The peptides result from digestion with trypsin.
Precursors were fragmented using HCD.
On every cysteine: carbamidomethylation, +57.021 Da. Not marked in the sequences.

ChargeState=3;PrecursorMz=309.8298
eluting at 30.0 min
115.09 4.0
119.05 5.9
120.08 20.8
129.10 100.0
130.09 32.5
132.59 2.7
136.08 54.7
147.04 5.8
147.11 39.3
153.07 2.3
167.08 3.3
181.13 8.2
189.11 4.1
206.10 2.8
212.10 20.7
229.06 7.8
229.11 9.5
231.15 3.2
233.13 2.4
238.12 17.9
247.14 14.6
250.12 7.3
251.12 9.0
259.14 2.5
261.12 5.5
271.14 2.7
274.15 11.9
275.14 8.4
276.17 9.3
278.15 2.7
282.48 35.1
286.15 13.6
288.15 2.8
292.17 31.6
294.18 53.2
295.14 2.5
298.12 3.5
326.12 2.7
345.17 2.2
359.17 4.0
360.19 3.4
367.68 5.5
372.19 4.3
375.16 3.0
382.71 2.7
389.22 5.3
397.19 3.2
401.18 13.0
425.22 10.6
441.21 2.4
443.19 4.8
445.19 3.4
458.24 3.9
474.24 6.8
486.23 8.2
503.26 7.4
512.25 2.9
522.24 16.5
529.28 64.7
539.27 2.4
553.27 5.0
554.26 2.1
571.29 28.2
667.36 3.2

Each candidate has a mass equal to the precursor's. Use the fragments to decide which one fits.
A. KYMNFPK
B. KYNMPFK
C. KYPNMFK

Best fit: C
Matched fragment ions of the b and y series: 3 for A, 3 for B and 7 for C.

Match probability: 99%
Fragment annotation:
129.10  y_1-H2O
136.08  imm Y
294.18  y_2
147.11  y_1
130.09  y_1-NH3
292.17  b_2
120.08  imm F
522.24  y_4-NH3
274.15  b_2-H2O
425.22  y_3
276.17  y_2-H2O
275.14  b_2-NH3
486.23  b_4-NH3
503.26  b_4
389.22  b_3
372.19  b_3-NH3
375.16  internal-YPN
539.27  y_4